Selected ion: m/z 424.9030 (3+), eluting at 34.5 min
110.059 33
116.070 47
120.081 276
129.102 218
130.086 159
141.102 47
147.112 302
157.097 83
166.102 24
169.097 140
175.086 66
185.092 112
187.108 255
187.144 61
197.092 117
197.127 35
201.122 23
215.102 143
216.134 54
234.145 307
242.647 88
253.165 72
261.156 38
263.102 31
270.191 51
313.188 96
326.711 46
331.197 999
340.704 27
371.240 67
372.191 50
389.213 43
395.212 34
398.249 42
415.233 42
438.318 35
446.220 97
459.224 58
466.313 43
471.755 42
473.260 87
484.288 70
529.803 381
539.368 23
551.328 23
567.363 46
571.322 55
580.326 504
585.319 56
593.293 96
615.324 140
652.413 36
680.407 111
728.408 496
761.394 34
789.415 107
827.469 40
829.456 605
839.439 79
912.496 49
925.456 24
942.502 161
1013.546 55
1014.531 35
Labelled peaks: 147.11: y1 +K; 234.15: y2 +S; 331.20: y3 +P; 166.10: y3^2; 446.22: y4 +D; 593.29: y5 +F; 789.42: y7 +PV; 395.21: y7^2; 473.26: y8^2 +R; 529.80: y9^2 +I; 580.33: y10^2 +T; 215.10: b2 +(ac)-AT; 484.29: b4 +IR; 242.65: b4^2; 680.41: b6 +PV; 340.70: b6^2; 827.47: b7 +F; 942.50: b8 +D; 471.76: b8^2; 129.10: y1-18; 130.09: y1-17; 216.13: y2-18; 313.19: y3-18; 157.10: y3-18^2; 571.32: y10-18^2; 197.09: b2-18; 187.11: a2; 652.41: a6; 185.09: int. PS; 197.13: int. PV; 263.10: int. FD; 270.19: int. IR; 371.24: int. TIR; 459.22: int. PVFD; 466.31: int. IRPV; 120.08: imm F
Best match: (ac)-ATIRPVFDPSK, 0.99
PTMs: acetylation on the N-terminus; Elemental formula: C58H93N15O17; Calculated monoisotopic mass: 1271.6874 Da; Explained intensity: 69%; Backbone bonds with an ion: 9 of 10; Protein match: Filamin-C (FLNC, Q14315); Position in protein: 1147-1157; Taxon: Homo sapiens; Neutral mass: 1271.687 Da

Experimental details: Sample: Homo sapiens. Protease used: trypsin. Method used for fragmentation: HCD.